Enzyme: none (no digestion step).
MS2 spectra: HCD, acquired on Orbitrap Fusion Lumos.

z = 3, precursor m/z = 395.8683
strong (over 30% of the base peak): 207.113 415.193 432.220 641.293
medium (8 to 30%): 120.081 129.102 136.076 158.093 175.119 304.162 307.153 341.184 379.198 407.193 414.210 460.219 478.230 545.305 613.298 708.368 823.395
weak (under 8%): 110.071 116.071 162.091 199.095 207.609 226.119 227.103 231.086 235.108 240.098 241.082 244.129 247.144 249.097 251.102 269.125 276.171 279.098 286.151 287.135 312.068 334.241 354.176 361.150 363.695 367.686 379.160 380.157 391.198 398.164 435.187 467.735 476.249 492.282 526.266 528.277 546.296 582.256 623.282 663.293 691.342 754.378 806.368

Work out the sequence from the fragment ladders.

The uncharged mass of the precursor at m/z 395.8683 (3+) is 1184.583 Da.

We read the y series from the C-terminus, starting from water plus a proton (19.018):
y1 175.119: +156.101 = R
y2 304.162: +129.043 = E
y3 432.220: +128.058 = Q
y4 545.305: +113.085 = L/I
y5 708.368: +163.063 = Y
y6 823.395: +115.027 = D
From the last y ion to the whole peptide (MH+): 362.20 = a gap, left open

b ladder (N-terminus first), start = proton (1.007):
b2 235.108: +234.101 = a gap that fits A + Y, or F + S, or H + P (order open)
b4 478.230: +243.122 = a gap that fits D + K, or R + S (order open)
b5 641.293: +163.063 = Y
b6 754.378: +113.085 = L/I
From the last b ion up to MH+ less water: 413.20 = a gap, left open

Given the precursor mass, the b ion at 235.108 and the y ion at 823.395 break bonds that are 128.09 apart: K

From these steps alone: {234.101}KDYLQER. Each L may be isoleucine.

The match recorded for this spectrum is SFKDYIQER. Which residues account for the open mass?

- SF: calculated 234.100, observed 234.101
Its calculated mass is 1184.583 Da, and the precursor gives 1184.583.

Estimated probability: 99%
Assignments: immonium F (120.081) | immonium Y (136.076) | y1-NH3+ (158.093) | y1+ (175.119) | a2+ (207.113) | y3-H2O++ (207.609) | b2+ (235.108) | internal-KD (244.129) | internal-DY-CO (251.102) | internal-FK (276.171) | internal-DY (279.098) | y2-H2O+ (286.151) | y2-NH3+ (287.135) | y2+ (304.162) | internal-FKD (391.198) | internal-KDY (407.193) | y3-H2O+ (414.210) | y3-NH3+ (415.193) | y3+ (432.220) | b4-H2O+ (460.219) | y7-NH3++ (467.735) | y7++ (476.249) | b4+ (478.230) | y4-NH3+ (528.277) | y4+ (545.305) | a5+ (613.298) | b5-H2O+ (623.282) | b5+ (641.293) | y5-NH3+ (691.342) | y5+ (708.368) | b6+ (754.378) | y6-NH3+ (806.368) | y6+ (823.395)